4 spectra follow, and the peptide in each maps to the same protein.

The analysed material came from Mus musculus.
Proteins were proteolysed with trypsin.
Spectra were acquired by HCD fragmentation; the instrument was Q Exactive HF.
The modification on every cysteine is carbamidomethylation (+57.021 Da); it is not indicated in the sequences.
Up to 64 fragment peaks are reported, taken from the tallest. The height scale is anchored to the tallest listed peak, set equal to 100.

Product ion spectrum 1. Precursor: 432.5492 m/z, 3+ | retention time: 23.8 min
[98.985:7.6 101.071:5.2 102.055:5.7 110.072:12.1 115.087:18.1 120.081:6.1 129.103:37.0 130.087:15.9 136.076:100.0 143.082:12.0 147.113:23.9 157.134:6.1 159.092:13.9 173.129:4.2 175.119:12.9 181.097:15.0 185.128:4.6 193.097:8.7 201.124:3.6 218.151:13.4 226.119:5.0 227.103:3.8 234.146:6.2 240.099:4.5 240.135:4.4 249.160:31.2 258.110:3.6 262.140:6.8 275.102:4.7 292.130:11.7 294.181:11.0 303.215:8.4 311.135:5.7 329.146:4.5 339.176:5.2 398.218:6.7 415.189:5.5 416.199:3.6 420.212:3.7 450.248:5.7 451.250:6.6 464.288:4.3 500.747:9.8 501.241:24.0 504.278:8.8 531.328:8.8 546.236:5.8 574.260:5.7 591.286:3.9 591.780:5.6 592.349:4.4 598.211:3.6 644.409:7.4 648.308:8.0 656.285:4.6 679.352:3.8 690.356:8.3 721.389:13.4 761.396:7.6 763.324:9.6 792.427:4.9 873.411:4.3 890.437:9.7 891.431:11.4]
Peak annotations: {"immonium Q": 101.071, "immonium E": 102.055, "y1-H2O": 129.103, "y1-NH3": 130.087, "immonium Y": 136.076, "y1": 147.113, "immonium W": 159.092, "y2-NH3": 201.124, "y2": 218.151, "a2": 249.160, "YQ internal": 292.130, "y8-H2O++": 501.241, "y9++": 591.780, "y5": 648.308, "y6": 763.324, "y7-H2O": 873.411, "y7": 891.431}
Proposed peptide: LYQKDWDEAK
ID confidence: high
Probable second peptide in the scan: AAEQAVFK (2+, m/z 432.24): b2 143.082, y2 294.181, y4 464.288, y5 592.349, y6 721.389, y7 792.427

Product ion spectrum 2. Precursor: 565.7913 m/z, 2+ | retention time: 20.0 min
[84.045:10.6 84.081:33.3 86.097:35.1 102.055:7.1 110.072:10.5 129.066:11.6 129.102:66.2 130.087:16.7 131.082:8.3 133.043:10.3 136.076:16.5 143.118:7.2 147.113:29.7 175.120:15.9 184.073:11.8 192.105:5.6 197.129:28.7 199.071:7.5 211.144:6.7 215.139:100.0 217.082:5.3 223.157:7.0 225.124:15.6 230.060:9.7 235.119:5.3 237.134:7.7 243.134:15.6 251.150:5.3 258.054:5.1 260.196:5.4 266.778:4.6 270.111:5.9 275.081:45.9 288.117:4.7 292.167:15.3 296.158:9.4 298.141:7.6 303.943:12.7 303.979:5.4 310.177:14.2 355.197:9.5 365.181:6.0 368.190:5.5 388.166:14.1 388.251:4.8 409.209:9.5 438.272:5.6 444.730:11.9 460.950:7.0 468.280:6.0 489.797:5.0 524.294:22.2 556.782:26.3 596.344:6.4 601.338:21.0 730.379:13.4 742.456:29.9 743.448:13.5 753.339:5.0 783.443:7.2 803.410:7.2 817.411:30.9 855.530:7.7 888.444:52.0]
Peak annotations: {"immonium E-H2O": 84.045, "immonium K-NH3": 84.081, "immonium L/I": 86.097, "a1": 102.055, "y1-H2O": 129.102, "y1-NH3": 130.087, "immonium Y": 136.076, "y1": 147.113, "SE-H2O internal": 199.071, "a2": 215.139, "SE internal": 217.082, "b2-H2O": 225.124, "b2": 243.134, "ASE-H2O internal": 270.111, "ASE internal": 288.117, "y2-H2O": 292.167, "b3-H2O": 296.158, "y2": 310.177, "y6++": 409.209, "y3": 438.272, "y7++": 444.730, "parent-H2O++": 556.782, "y4": 601.338, "y5": 730.379, "y6": 817.411, "y7": 888.444}
Proposed peptide: EIASEYKYK
ID confidence: very high

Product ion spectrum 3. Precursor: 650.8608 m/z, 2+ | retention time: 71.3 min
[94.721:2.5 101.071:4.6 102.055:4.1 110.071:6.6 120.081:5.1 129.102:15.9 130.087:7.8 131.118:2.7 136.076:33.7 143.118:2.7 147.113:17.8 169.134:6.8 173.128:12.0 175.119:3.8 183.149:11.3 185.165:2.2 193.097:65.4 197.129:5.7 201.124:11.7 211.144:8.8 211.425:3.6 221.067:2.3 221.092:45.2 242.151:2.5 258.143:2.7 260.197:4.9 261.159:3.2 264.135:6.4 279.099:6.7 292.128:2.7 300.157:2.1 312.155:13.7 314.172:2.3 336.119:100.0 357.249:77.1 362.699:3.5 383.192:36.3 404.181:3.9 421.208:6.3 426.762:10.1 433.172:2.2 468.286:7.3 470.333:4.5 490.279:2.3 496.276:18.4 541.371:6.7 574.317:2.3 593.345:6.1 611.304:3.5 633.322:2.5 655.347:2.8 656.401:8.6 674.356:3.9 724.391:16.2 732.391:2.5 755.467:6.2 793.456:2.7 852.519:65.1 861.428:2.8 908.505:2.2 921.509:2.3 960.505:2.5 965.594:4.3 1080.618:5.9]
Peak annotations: {"y1-H2O": 129.102, "y1-NH3": 130.087, "immonium Y": 136.076, "y1": 147.113, "PV-CO internal": 169.134, "LP-CO internal": 183.149, "a2": 193.097, "PV internal": 197.129, "LP internal": 211.144, "b2": 221.092, "y2": 260.197, "YD internal": 279.099, "DAI internal": 300.157, "PVD internal": 312.155, "b3": 336.119, "y3": 357.249, "PVDA internal": 383.192, "y8++": 426.762, "y4": 470.333, "PVDAI internal": 496.276, "y5": 541.371, "y6": 656.401, "y7": 755.467, "y8": 852.519, "y9": 965.594}
Proposed peptide: GYDLPVDAIPIK
ID confidence: very high

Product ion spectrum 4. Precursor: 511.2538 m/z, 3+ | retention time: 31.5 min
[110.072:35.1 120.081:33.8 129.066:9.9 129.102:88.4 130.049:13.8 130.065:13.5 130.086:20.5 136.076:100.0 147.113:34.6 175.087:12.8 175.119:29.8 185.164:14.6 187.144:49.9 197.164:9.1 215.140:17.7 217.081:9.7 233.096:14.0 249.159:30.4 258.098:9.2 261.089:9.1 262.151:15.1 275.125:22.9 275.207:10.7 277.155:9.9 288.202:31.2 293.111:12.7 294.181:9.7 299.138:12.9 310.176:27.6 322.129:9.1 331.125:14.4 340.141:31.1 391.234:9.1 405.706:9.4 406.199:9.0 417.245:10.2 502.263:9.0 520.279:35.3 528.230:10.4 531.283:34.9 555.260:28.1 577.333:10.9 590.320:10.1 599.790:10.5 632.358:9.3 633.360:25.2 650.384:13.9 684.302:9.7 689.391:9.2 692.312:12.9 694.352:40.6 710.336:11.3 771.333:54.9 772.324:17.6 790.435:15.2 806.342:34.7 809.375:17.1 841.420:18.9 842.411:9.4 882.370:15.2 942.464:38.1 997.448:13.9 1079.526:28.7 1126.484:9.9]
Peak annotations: {"y1-H2O": 129.102, "y1-NH3": 130.086, "immonium Y": 136.076, "y1": 147.113, "y2": 310.176, "SEN internal": 331.125, "b3": 391.234, "YEL internal": 406.199, "b4-H2O": 502.263, "b4": 520.279, "y4": 555.260, "b5": 633.360, "y5": 684.302, "y6": 771.333, "y7-NH3": 882.370}
Proposed peptide: KVYELQSENMYK
ID confidence: very high

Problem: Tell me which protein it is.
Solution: Nebulin (Neb, A0A571BF58).